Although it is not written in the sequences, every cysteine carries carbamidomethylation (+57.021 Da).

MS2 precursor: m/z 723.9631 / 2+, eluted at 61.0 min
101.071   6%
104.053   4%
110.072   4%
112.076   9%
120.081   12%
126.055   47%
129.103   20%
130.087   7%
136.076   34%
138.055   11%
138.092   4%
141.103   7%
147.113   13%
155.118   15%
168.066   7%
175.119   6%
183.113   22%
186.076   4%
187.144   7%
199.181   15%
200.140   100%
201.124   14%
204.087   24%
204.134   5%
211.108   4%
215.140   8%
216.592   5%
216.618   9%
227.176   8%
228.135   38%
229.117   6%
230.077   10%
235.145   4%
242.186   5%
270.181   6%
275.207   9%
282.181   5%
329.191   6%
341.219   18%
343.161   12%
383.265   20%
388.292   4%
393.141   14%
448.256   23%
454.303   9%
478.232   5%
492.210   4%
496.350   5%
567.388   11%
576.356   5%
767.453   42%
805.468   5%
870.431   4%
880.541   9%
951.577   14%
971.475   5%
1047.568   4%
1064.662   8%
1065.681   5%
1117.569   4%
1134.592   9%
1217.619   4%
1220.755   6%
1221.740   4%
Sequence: IIK(fo)LAIPVNKPGR
Assignment confidence: high, 90%
Modifications: formylation on K3; Formula: C67H119N19O16; Mass error: +2.4 ppm; Share of listed intensity explained: 19%; Precursor neutral mass: 1445.912 Da; Stretches of unproven order: P7-K10, P11-G12
Marked peaks:
  175.12 y1
  199.18 a2
  227.18 b2
  329.19 y3
  383.27 b3
  496.35 b4
  567.39 b5
  767.45 y7
  880.54 y8
  951.58 y9
  1064.66 y10
  1220.76 y11

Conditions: For digestion, trypsin was used. The peptide ions were fragmented by HCD.